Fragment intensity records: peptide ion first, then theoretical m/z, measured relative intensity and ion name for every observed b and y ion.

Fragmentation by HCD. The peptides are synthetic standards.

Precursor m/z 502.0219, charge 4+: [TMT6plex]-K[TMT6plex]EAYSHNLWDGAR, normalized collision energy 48
1037.603 (4) "b5", 950.571 (6) "b4", 831.411 (4) "y7", 787.508 (7) "b3"
717.368 (7) "y6", 716.471 (6) "b2", 604.284 (26) "y5", 587.835 (2) "b6²⁺"
587.428 (7) "b1", 519.305 (60) "b5²⁺", 475.789 (65) "b4²⁺", 430.240 (3) "b7³⁺"
418.204 (25) "y4", 394.258 (78) "b3²⁺", 358.739 (65) "b2²⁺", 303.178 (100) "y3"
294.218 (11) "b1²⁺", 246.156 (4) "y2", 175.119 (62) "y1"

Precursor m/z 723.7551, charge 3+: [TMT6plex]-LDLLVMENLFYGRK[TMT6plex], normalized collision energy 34
1157.644 (6) "b8", 1043.601 (14) "b7", 914.005 (17) "y13²⁺", 899.530 (6) "y5"
856.492 (31) "y12²⁺", 783.518 (50) "b5", 752.462 (7) "y4", 743.408 (22) "y10²⁺"
693.874 (17) "y9²⁺", 684.449 (43) "b4", 628.353 (9) "y8²⁺", 589.398 (7) "y3"
571.365 (28) "b3", 563.832 (70) "y7²⁺", 506.811 (6) "y6²⁺", 458.281 (100) "b2"
450.269 (10) "y5²⁺", 376.734 (7) "y4²⁺", 376.276 (31) "y1", 343.254 (35) "b1"
295.203 (4) "y3²⁺"

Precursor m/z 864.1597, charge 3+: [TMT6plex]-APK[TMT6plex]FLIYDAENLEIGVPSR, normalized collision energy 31
1575.801 (10) "y14", 1462.717 (27) "y13", 1406.845 (4) "b8", 1299.654 (19) "y12"
1208.680 (5) "b18²⁺", 1184.627 (42) "y11", 1145.636 (36) "y18²⁺", 1128.755 (5) "b6"
1116.638 (23) "b16²⁺", 1113.590 (16) "y10", 1067.103 (18) "b15²⁺", 1038.593 (17) "b14²⁺"
984.547 (19) "y9", 982.051 (52) "b13²⁺", 917.529 (26) "b12²⁺", 870.504 (11) "y8"
860.987 (35) "b11²⁺", 803.966 (36) "b10²⁺", 757.420 (23) "y7", 739.445 (27) "b9²⁺"
703.926 (100) "b8²⁺", 646.413 (30) "b7²⁺", 628.378 (29) "y6", 564.881 (65) "b6²⁺"
515.294 (24) "y5", 508.339 (48) "b5²⁺", 458.272 (13) "y4", 451.797 (14) "b4²⁺"
378.263 (4) "b3²⁺", 359.204 (44) "y3", 301.207 (25) "b1", 175.119 (10) "y1"

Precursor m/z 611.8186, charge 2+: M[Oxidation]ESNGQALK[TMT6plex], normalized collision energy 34
946.552 (30) "y7", 859.520 (28) "y6", 745.477 (44) "y5", 688.456 (17) "y4"
560.397 (100) "y3", 535.182 (8) "b5", 489.360 (83) "y2", 376.276 (99) "y1"
364.117 (17) "b3", 277.085 (50) "b2"

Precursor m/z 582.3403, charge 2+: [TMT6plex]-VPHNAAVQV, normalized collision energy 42
819.467 (2) "b6", 748.430 (2) "b5", 677.393 (1) "b4", 563.350 (6) "b3"
426.291 (4) "b2", 410.237 (17) "b6²⁺", 374.719 (71) "b5²⁺", 339.200 (100) "b4²⁺"
329.239 (15) "b1", 246.145 (2) "y2", 118.086 (1) "y1"

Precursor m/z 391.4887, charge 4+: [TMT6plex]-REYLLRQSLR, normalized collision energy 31
791.461 (6) "b4", 589.338 (14) "y9²⁺", 530.827 (16) "b6²⁺", 524.817 (57) "y8²⁺"
503.294 (48) "y4", 463.612 (29) "b9³⁺", 452.776 (51) "b5²⁺", 443.285 (100) "y7²⁺"
425.917 (38) "b8³⁺", 396.907 (8) "b7³⁺", 396.234 (80) "b4²⁺", 386.743 (98) "y6²⁺"
375.235 (58) "y3", 354.220 (38) "b6³⁺", 339.692 (43) "b3²⁺", 288.203 (25) "y2"
258.161 (24) "b2²⁺", 193.639 (29) "b1²⁺", 175.119 (70) "y1"

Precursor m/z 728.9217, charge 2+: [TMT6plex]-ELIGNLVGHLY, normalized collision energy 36
1162.678 (1) "b9", 1025.619 (98) "b8", 968.598 (52) "b7", 872.462 (1) "y8"
869.529 (83) "b6", 756.445 (100) "b5", 701.398 (1) "y6", 642.402 (18) "b4"
638.385 (7) "b10²⁺", 588.314 (3) "y5", 585.381 (33) "b3", 581.843 (30) "b9²⁺"
489.246 (10) "y4", 472.297 (26) "b2", 432.224 (13) "y3", 359.213 (16) "b1"
295.165 (6) "y2", 182.081 (2) "y1"

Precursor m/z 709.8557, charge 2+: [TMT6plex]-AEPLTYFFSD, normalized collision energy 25
1198.635 (12) "b8", 1051.566 (69) "b7", 904.498 (100) "b6", 741.434 (43) "b5"
678.277 (3) "y5", 640.387 (15) "b4", 527.303 (4) "b3", 515.214 (8) "y4"
430.250 (14) "b2", 368.145 (29) "y3", 301.207 (1) "b1", 221.077 (43) "y2"
134.045 (3) "y1"

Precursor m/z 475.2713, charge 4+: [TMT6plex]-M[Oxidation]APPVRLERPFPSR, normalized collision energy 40
761.436 (8) "y13²⁺", 759.426 (2) "y6", 741.417 (2) "b5", 725.917 (8) "y12²⁺"
696.903 (4) "b10²⁺", 677.391 (13) "y11²⁺", 648.376 (13) "b9²⁺", 628.865 (2) "y10²⁺"
603.325 (100) "y5", 579.331 (4) "y9²⁺", 575.322 (2) "b13³⁺", 570.326 (5) "b8²⁺"
546.311 (4) "b12³⁺", 507.960 (66) "y13³⁺", 506.272 (22) "y4", 501.280 (28) "y8²⁺"
484.281 (57) "y12³⁺", 451.930 (11) "y11³⁺", 448.243 (41) "b2", 419.579 (1) "y10³⁺"
380.217 (20) "y6²⁺", 377.206 (23) "b1", 359.204 (100) "y3", 302.166 (7) "y5²⁺"
262.151 (11) "y2", 180.106 (6) "y3²⁺", 175.119 (75) "y1"

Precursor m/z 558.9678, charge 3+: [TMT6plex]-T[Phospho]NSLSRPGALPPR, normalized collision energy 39
707.420 (24) "y7", 653.840 (5) "b10²⁺", 632.860 (8) "y12²⁺", 612.259 (2) "b3"
610.367 (5) "y6", 597.297 (4) "b9²⁺", 575.838 (5) "y11²⁺", 532.322 (100) "y10²⁺"
484.742 (3) "b6²⁺", 482.309 (3) "y4", 475.780 (3) "y9²⁺", 411.184 (2) "b1"
369.224 (10) "y3", 354.214 (6) "y7²⁺", 272.172 (2) "y2", 175.119 (10) "y1"

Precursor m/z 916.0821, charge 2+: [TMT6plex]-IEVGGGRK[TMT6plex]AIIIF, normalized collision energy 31
1488.910 (6) "y12", 1359.867 (7) "y11", 1260.799 (7) "y10", 933.633 (2) "y6"
898.531 (6) "b7", 833.543 (100) "b12²⁺", 777.001 (90) "b11²⁺", 744.959 (5) "y12²⁺"
720.459 (48) "b10²⁺", 680.437 (16) "y11²⁺", 663.917 (15) "b9²⁺", 628.387 (7) "b4"
571.365 (7) "b3", 472.297 (16) "b2", 343.254 (35) "b1"

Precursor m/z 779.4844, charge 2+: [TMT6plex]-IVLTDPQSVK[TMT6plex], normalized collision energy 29
1215.715 (14) "y9", 1182.693 (4) "b9", 1116.646 (12) "y8", 1083.625 (2) "b8"
1003.562 (12) "y7", 996.593 (2) "b7", 902.514 (9) "y6", 787.488 (100) "y5"
771.481 (98) "b5", 656.454 (8) "b4", 608.361 (1) "y9²⁺", 562.376 (5) "y3"
555.407 (15) "b3", 475.344 (3) "y2", 442.323 (18) "b2", 394.247 (1) "y5²⁺"
376.276 (15) "y1", 343.254 (20) "b1"

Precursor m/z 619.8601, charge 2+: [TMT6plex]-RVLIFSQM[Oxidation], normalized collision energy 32
1073.667 (36) "b7", 945.608 (42) "b6", 858.576 (44) "b5", 711.508 (36) "b4"
641.296 (4) "y5", 598.424 (18) "b3", 537.337 (100) "b7²⁺", 528.212 (7) "y4"
485.340 (5) "b2", 473.308 (36) "b6²⁺", 429.792 (25) "b5²⁺", 386.271 (8) "b1"
381.144 (10) "y3", 356.258 (12) "b4²⁺", 294.112 (8) "y2", 166.053 (45) "y1"